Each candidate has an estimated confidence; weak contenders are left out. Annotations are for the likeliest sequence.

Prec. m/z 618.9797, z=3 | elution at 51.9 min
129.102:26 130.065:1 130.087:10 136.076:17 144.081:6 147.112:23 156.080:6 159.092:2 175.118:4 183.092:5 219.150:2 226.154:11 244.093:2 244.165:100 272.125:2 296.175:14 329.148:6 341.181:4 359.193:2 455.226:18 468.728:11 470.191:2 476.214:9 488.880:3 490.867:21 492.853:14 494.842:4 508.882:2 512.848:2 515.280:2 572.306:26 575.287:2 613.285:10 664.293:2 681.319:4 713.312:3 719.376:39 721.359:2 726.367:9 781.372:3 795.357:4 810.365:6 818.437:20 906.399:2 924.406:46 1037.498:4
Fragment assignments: 147.112 = y1 | 244.165 = y2 | 359.193 = y3 | 515.280 = y5 | 572.306 = y6 | 719.376 = y7 | 818.437 = y8 | 455.226 = b4 | 681.319 = b6 | 795.357 = b8 | 924.406 = b9 | 1037.498 = b10 | 129.102 = y1-H2O | 130.087 = y1-NH3 | 226.154 = y2-H2O | 341.181 = y3-H2O | 664.293 = b6-NH3 | 906.399 = b9-H2O | 244.093 = internal EGG | 272.125 = internal GVD | 329.148 = internal GGVD | 470.191 = internal PEGGE
Candidates, best first: {"NPKDPEGGEIVFGGVDPK": "secure"}
Mods: none
Theoretical neutral mass: 1853.9159 Da
Mass error: +0.7 ppm
Backbone bonds with an ion: 11 of 17
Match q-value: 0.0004
Observed mass: 1853.917 Da
Order taken from the database: N1-D4, P5-E6, G14-V15

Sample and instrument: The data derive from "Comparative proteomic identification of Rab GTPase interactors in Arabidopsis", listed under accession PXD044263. The biological material was derived from Arabidopsis thaliana. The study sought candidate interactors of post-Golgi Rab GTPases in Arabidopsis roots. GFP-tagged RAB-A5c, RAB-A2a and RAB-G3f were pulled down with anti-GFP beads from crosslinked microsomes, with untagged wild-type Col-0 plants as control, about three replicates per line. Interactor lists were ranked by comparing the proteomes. Experimental condition: strain: Col-0; material: roots; treatment: naphthyl acetic acid; dose: 5 µM; time: 3 days after treatment (17 days growth); medium: 0.3x Murashige and Skoog, 1% sucrose, liquid; extract: anti-GFP co-immunoprecipitation of crosslinked microsomes. The peptides result from digestion with trypsin. The peptides were measured on Q Exactive.